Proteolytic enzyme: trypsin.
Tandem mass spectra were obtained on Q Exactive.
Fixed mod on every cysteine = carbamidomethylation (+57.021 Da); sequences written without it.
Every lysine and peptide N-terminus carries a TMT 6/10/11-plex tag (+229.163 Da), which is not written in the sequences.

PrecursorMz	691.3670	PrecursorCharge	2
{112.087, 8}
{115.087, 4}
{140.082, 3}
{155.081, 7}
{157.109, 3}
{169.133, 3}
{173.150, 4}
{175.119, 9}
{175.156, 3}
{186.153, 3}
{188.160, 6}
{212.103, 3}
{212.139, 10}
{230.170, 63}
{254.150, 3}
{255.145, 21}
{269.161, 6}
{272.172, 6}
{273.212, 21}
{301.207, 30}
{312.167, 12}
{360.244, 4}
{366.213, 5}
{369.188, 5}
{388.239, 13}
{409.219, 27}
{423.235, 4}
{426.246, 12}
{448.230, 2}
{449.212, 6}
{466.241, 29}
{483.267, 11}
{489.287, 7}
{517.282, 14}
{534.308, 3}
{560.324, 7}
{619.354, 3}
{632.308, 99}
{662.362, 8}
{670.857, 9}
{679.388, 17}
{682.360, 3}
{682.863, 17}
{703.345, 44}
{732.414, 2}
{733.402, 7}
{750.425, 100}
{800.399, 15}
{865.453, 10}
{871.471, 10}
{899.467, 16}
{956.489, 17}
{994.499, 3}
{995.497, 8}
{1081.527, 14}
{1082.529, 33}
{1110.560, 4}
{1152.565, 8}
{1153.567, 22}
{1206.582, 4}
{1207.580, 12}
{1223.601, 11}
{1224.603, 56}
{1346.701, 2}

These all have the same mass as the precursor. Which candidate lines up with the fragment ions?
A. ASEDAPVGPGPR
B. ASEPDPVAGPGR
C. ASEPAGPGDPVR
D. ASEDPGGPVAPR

Which one? A, ASEDAPVGPGPR.

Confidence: 0.99
Identified fragments:
* 112.087 = immonium R-NH3
* 155.081 = int. GP
* 157.109 = y1-H2O
* 175.119 = y1
* 212.103 = int. GPG
* 230.170 = whole tag
* 254.150 = int. PVG
* 255.145 = y2-NH3
* 272.172 = y2
* 273.212 = a1
* 301.207 = b1
* 312.167 = y3-NH3
* 360.244 = a2
* 388.239 = b2
* 409.219 = y4-NH3
* 426.246 = y4
* 466.241 = y5-NH3
* 483.267 = y5
* 489.287 = a3
* 517.282 = b3
* 632.308 = b4
* 662.362 = y7-NH3
* 679.388 = y7
* 682.360 = precursor-H2O 2+
* 703.345 = b5
* 733.402 = y8-NH3
* 750.425 = y8
* 800.399 = b6
* 865.453 = y9
* 871.471 = a7
* 899.467 = b7
* 956.489 = b8
* 994.499 = y10
* 1081.527 = y11
* 1110.560 = b10